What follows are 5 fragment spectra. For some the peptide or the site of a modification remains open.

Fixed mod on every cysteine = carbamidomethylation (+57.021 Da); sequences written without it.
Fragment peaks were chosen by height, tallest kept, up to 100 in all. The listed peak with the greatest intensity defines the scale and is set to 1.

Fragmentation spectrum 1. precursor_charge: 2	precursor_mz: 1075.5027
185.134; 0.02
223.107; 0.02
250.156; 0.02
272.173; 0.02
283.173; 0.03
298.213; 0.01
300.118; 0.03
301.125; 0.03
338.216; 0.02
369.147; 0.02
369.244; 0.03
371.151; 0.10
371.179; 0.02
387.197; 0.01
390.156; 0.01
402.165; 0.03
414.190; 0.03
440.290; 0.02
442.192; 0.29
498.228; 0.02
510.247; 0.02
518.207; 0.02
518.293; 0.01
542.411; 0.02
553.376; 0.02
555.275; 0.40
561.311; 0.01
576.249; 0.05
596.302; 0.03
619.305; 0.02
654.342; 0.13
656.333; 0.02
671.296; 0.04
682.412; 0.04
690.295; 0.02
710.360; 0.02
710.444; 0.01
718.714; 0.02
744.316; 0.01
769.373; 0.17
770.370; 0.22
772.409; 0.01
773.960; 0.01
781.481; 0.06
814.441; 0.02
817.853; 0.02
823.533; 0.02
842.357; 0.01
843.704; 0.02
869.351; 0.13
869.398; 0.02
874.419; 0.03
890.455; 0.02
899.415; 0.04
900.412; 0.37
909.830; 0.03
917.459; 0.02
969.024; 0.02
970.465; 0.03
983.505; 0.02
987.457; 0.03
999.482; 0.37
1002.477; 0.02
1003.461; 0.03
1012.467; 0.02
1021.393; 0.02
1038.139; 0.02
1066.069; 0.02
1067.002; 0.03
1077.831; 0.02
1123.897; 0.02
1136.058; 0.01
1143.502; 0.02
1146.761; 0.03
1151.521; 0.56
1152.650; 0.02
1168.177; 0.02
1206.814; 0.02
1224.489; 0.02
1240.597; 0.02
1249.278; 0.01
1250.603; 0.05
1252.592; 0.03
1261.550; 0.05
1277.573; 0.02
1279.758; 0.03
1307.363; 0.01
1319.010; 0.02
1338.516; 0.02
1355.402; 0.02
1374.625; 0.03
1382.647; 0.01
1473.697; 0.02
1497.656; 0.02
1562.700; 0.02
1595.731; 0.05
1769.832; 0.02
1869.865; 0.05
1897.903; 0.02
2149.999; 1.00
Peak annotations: none
Putative peptide: not identified

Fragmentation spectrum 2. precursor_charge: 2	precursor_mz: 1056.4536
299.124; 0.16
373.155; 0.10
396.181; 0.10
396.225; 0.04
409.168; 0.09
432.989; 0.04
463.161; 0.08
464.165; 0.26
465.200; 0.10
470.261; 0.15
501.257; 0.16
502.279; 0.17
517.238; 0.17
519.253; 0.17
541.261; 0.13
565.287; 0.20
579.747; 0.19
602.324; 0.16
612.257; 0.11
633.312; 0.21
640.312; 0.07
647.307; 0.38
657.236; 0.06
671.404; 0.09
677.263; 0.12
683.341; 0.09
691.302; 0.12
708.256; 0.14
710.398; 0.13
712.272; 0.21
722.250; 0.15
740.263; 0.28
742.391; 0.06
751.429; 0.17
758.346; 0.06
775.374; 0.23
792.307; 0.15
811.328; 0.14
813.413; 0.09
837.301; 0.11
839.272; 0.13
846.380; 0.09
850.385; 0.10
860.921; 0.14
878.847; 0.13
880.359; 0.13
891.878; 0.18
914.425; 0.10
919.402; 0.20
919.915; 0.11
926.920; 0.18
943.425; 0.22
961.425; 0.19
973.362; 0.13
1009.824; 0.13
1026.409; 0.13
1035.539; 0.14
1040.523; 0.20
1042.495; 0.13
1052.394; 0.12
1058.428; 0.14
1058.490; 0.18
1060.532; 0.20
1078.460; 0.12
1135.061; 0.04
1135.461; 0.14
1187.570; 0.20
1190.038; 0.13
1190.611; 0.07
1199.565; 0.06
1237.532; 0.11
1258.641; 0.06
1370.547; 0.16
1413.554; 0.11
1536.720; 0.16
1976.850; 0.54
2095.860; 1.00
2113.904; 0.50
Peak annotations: none
Putative peptide: unassigned

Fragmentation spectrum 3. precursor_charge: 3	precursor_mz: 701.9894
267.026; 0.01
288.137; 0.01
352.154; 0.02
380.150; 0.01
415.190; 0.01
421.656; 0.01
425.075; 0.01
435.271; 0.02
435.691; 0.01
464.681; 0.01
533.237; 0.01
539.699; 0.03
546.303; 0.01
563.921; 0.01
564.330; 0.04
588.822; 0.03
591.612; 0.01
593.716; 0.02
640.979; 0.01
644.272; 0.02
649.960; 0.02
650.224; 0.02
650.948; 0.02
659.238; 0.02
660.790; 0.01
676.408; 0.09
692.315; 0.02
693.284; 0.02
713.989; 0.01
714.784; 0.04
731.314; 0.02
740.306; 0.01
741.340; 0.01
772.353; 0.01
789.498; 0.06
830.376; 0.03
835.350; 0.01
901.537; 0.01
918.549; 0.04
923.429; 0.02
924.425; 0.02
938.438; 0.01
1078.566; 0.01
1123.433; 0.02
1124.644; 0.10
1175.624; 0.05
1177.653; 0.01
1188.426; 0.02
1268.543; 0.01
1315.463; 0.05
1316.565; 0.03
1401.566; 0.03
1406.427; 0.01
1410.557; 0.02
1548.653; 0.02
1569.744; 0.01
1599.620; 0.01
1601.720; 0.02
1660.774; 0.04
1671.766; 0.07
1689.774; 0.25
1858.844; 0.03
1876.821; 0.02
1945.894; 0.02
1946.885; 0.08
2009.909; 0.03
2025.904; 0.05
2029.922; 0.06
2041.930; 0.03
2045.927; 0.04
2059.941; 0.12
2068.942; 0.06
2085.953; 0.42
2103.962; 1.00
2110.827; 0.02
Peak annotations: none
Putative peptide: no peptide assigned

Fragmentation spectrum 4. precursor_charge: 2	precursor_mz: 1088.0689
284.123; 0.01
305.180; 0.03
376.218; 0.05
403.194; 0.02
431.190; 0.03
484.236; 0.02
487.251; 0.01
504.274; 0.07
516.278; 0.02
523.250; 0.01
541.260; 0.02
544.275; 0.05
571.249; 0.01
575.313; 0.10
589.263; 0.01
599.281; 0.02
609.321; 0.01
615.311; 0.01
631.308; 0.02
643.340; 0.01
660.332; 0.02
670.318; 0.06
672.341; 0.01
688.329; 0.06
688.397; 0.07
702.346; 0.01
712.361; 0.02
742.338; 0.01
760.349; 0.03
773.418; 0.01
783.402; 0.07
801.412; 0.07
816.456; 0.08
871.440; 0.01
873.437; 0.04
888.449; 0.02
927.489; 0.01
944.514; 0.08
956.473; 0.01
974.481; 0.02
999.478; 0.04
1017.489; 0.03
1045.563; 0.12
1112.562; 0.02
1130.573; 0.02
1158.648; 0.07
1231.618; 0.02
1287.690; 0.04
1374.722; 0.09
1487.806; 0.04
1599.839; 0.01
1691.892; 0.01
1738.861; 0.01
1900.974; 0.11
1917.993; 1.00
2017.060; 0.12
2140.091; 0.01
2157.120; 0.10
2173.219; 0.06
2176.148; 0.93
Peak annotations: none
Putative peptide: unknown

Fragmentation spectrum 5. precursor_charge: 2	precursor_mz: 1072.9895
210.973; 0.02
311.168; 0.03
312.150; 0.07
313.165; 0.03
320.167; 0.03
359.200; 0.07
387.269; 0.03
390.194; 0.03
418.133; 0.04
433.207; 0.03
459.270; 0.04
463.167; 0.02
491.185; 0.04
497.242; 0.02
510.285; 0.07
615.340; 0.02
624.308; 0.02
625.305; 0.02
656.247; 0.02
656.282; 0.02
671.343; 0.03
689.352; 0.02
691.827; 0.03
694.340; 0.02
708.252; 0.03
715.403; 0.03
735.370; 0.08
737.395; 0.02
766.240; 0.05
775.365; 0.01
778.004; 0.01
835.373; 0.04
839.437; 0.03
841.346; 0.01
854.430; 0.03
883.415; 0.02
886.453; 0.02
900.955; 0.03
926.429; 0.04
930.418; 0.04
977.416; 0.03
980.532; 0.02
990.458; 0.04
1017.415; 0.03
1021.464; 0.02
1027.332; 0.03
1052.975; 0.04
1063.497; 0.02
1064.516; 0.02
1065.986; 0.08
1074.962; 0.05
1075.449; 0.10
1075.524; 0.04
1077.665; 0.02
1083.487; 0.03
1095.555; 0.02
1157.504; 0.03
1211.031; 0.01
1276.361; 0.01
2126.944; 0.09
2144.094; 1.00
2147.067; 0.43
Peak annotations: none
Putative peptide: unknown

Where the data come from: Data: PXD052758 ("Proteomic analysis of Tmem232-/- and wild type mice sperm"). This one is from Mus musculus. Proteolysis was carried out with trypsin. The instrument in this experiment was timsTOF Pro. These are deconvoluted peaks, so an ion of higher charge, the precursor included, can appear at its 1+ m/z.